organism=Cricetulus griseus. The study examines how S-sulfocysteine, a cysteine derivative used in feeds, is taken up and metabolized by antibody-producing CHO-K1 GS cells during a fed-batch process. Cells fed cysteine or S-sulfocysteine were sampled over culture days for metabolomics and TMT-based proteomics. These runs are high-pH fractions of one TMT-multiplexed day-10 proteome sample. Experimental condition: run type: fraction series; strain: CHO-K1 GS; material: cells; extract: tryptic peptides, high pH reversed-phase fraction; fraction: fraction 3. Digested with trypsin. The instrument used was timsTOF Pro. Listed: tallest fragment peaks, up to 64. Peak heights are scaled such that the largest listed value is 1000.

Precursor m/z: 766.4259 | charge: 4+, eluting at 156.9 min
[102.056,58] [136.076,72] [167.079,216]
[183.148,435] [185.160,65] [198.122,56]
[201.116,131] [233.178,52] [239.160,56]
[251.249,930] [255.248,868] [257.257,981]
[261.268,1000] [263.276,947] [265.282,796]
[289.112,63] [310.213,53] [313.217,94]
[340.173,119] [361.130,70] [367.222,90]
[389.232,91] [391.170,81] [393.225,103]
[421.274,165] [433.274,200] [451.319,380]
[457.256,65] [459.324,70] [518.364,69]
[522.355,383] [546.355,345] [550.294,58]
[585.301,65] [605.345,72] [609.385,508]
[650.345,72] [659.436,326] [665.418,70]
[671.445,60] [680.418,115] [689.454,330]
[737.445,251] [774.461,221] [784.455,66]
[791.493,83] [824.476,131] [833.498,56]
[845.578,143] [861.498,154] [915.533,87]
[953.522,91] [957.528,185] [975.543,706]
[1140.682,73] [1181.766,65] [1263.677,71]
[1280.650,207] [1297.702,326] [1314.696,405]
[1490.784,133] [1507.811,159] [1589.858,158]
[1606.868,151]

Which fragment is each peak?
- 451.319: y1
- 522.355: y2
- 609.385: y3
- 680.418: y4
- 737.445: y5
- 824.476: y6
- 953.522: y7
- 433.274: b1
- 546.355: b2
- 659.436: b3
- 774.461: b4
- 861.498: b5
- 975.543: b6
- 1314.696: b9
- 957.528: b6-H2O
- 1507.811: b11-NH3
- 1606.868: b12-NH3
- 518.364: a2
- 833.498: a5
- 310.213: internal-PLV
- 550.294: internal-PNQPL
- 665.418: internal-PLVILE
- 102.056: immonium E

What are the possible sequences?
[TMTpro]-QLIDSNPNQPLVILEMESGASAK[TMTpro]
Match probability: 0.99

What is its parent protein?
Alanine--tRNA ligase (Aars1, G3IG23), residues 847 to 869.

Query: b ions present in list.
b1, b2, b3, b4, b5, b6 and b9.